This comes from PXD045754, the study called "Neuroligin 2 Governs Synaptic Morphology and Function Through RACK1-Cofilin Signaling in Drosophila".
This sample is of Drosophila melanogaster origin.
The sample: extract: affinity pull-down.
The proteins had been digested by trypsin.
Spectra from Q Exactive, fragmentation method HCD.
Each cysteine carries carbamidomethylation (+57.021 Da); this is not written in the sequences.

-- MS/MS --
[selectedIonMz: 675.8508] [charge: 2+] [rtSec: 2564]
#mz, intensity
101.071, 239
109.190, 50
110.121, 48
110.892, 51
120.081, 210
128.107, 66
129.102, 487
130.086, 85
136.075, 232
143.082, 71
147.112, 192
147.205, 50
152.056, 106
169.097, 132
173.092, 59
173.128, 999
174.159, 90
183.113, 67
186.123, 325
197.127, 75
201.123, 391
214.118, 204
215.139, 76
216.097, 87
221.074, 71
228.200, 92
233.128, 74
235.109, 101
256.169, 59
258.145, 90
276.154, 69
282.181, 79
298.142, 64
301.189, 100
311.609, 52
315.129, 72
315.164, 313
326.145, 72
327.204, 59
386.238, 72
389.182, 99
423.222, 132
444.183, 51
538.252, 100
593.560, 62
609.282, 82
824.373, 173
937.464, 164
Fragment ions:
| m/z | ion |
|---|---|
| 147.112 | y1 |
| 276.154 | y2 |
| 423.222 | y3 |
| 538.252 | y4 |
| 609.282 | y5 |
| 824.373 | y7 |
| 937.464 | y8 |
| 201.123 | b2 |
| 315.164 | b3 |
| 129.102 | y1-18 |
| 130.086 | y1-17 |
| 258.145 | y2-18 |
| 183.113 | b2-18 |
| 298.142 | b3-17 |
| 173.128 | a2 |
| 186.123 | int(VN-28) |
| 214.118 | int(VN) |
| 216.097 | int(SQ) |
| 315.129 | int(QAD) |
| 327.204 | int(NVI) |
| 101.071 | imm. Q |
| 120.081 | imm. F |
Top hit: TVNVISQADFEK [confident, 99%]
Modified residues: none
Elemental formula: C59H95N15O21
Calculated monoisotopic mass: 1349.6827 Da
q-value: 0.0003
Neutral mass: 1349.687 Da
Order not shown by the fragments: T1-V2, S6-Q7